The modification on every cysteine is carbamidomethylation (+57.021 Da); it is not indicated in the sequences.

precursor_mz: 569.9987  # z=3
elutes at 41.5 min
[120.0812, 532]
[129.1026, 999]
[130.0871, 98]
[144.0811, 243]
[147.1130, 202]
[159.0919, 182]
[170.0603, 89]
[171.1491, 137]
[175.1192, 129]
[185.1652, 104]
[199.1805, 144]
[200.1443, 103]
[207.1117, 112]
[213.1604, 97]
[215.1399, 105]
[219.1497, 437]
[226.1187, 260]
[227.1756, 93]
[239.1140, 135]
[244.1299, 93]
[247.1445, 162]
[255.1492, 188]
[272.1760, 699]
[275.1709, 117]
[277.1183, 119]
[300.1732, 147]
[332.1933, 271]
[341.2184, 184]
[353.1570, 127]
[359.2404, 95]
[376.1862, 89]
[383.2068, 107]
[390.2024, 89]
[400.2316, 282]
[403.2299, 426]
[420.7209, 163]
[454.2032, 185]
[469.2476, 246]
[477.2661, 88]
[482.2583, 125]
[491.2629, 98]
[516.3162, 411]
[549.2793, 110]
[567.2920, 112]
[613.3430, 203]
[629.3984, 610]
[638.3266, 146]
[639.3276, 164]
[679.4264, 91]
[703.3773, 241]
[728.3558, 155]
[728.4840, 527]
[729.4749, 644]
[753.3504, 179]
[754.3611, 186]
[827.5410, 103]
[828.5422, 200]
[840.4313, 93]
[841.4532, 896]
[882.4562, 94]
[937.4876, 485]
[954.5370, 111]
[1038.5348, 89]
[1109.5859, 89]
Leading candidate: [Carbamyl]-ATHTLADKVVLIAGGAK 0.70
Measured neutral mass: 1706.974 Da
Assignments: 129.1026 = y1-H2O, 130.0871 = y1-NH3, 147.1130 = y1, 275.1709 = y3, 332.1933 = y4, 353.1570 = b3, 403.2299 = y5, 454.2032 = b4, 516.3162 = y6, 549.2793 = b5-H2O, 567.2920 = b5, 629.3984 = y7, 638.3266 = b6, 753.3504 = b7, 827.5410 = y9

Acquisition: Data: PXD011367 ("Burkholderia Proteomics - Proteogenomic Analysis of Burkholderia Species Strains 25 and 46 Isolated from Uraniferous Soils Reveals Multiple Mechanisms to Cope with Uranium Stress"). Sampled organism(s): Burkholderia sp. H5.7(2011). Two Burkholderia strains isolated from uranium-contaminated soil were grown in microcosms with or without uranyl nitrate to study how they cope with uranium stress. Cell proteomes from treated and untreated cultures at day 1, the time of maximum uranium depletion, were compared by label-free shotgun proteomics alongside genome sequencing. Sample details: strain: SRS-46; genome: SAMN08567954; material: cells; treatment: untreated (no uranium); dose: 0 µM uranium; time: 1 day; medium: 4 M medium with 0.04% yeast extract. The sample was digested using trypsin. For these measurements the instrument was Q Exactive.